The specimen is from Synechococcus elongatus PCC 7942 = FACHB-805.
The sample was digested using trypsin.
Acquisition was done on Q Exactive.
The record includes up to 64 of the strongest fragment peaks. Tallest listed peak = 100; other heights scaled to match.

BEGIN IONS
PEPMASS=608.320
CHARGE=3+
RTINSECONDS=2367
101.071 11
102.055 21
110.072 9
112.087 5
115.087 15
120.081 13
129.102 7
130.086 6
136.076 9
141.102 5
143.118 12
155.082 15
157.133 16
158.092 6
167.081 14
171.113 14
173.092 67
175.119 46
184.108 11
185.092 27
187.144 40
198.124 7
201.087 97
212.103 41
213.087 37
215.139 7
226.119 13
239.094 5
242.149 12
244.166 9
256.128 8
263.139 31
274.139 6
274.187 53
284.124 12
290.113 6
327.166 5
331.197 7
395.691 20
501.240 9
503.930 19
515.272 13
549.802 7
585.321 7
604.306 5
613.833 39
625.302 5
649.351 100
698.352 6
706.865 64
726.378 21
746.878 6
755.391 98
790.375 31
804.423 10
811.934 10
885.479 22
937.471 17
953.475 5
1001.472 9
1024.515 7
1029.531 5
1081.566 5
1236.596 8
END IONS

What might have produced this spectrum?
AELPDAGAGRPNLTGEVR (99%)

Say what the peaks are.
mz,ion
102.055,immonium E
112.087,immonium R-17
158.092,y1-17
173.092,a2
175.119,y1
184.108,internal-PN-28
185.092,internal-PD-28
187.144,internal-LT-28
201.087,b2
212.103,internal-PN
213.087,internal-PD
215.139,internal-LT
274.187,y2
284.124,internal-PDA
503.930,y15^3+
549.802,y10^2+
585.321,y11^2+
613.833,y12^2+
649.351,y13^2+
698.352,y14-17^2+
706.865,y14^2+
746.878,y15-17^2+
755.391,y15^2+
811.934,y16^2+
885.479,y8
1081.566,y10-17